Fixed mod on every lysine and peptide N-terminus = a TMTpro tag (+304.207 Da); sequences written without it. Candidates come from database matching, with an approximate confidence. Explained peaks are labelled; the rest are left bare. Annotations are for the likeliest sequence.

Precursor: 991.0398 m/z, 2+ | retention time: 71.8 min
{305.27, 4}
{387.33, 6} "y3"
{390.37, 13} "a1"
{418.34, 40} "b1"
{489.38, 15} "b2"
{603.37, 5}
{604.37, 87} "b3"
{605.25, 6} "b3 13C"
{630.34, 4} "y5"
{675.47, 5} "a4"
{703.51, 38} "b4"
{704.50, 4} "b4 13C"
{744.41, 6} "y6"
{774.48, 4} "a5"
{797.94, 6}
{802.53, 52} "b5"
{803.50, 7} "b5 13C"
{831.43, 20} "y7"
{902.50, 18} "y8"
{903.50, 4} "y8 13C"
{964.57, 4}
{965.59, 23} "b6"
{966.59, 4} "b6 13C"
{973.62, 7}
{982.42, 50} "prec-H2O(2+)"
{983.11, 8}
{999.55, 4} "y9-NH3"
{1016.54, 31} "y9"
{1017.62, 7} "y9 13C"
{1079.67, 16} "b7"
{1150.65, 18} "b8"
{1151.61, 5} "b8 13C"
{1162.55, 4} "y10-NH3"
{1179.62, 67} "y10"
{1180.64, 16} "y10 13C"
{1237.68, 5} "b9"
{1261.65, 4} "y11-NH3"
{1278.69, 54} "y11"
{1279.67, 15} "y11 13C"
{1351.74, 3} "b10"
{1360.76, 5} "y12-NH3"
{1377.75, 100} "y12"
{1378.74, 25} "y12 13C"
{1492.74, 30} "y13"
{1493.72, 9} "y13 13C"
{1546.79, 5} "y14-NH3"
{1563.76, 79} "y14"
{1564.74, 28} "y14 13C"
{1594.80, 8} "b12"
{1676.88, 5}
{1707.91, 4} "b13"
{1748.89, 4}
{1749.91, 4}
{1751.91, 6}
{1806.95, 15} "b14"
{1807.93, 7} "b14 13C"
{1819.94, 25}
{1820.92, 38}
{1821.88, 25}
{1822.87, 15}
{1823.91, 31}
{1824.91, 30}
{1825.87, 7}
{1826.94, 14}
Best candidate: IADVVYNASNNELVR
Reliability: near certain, 99%
Modifications: only the fixed ones
Molecular formula: C80[13C]7H142N22[15N]2O28
Calculated mass: 1980.0601 Da
Precursor mass error: +2.5 ppm
Share of listed intensity explained: 80%
Protein: Small ribosomal subunit protein eS8 (RpS8, Q8MLY8)
Residues: 78-92
Organism: Drosophila melanogaster
Precursor neutral mass: 1980.065 Da
Stretches of unproven order: N11-E12

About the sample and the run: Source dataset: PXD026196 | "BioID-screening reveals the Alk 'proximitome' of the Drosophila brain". Sample from Drosophila melanogaster. The study maps proteins in proximity to the receptor tyrosine kinase Alk in the Drosophila larval brain by in vivo proximity labelling with BirA*, TurboID and miniTurbo fused to endogenous Alk via CRISPR/Cas9 knock-in. Biotinylated proteins were enriched on streptavidin and quantified by multiplexed TMTpro LC-MS/MS against control brains. Peptides were generated by digestion with trypsin. Acquisition: CID on Orbitrap Fusion Lumos. Low-resolution MS/MS; allow 0.5 m/z on fragment masses.